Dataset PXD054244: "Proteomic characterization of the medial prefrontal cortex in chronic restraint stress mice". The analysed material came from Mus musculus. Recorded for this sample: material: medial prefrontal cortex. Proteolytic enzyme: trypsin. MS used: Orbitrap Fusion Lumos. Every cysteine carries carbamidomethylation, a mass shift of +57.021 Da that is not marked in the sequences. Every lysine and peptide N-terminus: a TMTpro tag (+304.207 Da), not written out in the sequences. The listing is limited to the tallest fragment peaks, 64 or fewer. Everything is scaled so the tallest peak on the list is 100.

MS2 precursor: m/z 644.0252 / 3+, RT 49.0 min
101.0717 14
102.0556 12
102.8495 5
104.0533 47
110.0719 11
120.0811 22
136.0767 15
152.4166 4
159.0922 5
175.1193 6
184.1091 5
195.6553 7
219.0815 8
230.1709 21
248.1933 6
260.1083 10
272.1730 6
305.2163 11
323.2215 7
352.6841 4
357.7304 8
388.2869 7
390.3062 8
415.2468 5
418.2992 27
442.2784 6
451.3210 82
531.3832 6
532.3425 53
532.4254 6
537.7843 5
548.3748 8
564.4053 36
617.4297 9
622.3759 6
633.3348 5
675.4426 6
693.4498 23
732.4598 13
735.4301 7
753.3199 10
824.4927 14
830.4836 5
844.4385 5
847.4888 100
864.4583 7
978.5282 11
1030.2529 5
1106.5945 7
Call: INLSDMQMEIK
Probability: 90%
Modifications: only the fixed ones | Elemental formula: C71[13C]14H146N16[15N]4O25S2 | Calculated mass: 1929.0561 Da | Precursor error: -1.2 ppm | Bond coverage: 9 of 10 | Neutral mass: 1929.054 Da | Residues whose order the peaks leave open: L3-S4
Annotated peaks:
101.0717 14 immonium Q
102.0556 12 immonium E
102.8495 5 unassigned
104.0533 47 immonium M
110.0719 11 unassigned
120.0811 22 unassigned
136.0767 15 unassigned
152.4166 4 unassigned
159.0922 5 unassigned
175.1193 6 unassigned
184.1091 5 unassigned
195.6553 7 unassigned
219.0815 8 unassigned
230.1709 21 unassigned
248.1933 6 unassigned
260.1083 10 int(MQ)
272.1730 6 unassigned
305.2163 11 cleaved tag
323.2215 7 unassigned
352.6841 4 unassigned
357.7304 8 unassigned
388.2869 7 unassigned
390.3062 8 a1+
415.2468 5 unassigned
418.2992 27 b1+
442.2784 6 unassigned
451.3210 82 y1+
531.3832 6 unassigned
532.3425 53 b2+
532.4254 6 unassigned
537.7843 5 unassigned
548.3748 8 unassigned
564.4053 36 y2+
617.4297 9 a3+
622.3759 6 unassigned
633.3348 5 unassigned
675.4426 6 y3-H2O+
693.4498 23 y3+
732.4598 13 b4+
735.4301 7 unassigned
753.3199 10 unassigned
824.4927 14 y4+
830.4836 5 unassigned
844.4385 5 unassigned
847.4888 100 b5+
864.4583 7 unassigned
978.5282 11 b6+
1030.2529 5 unassigned
1106.5945 7 b7+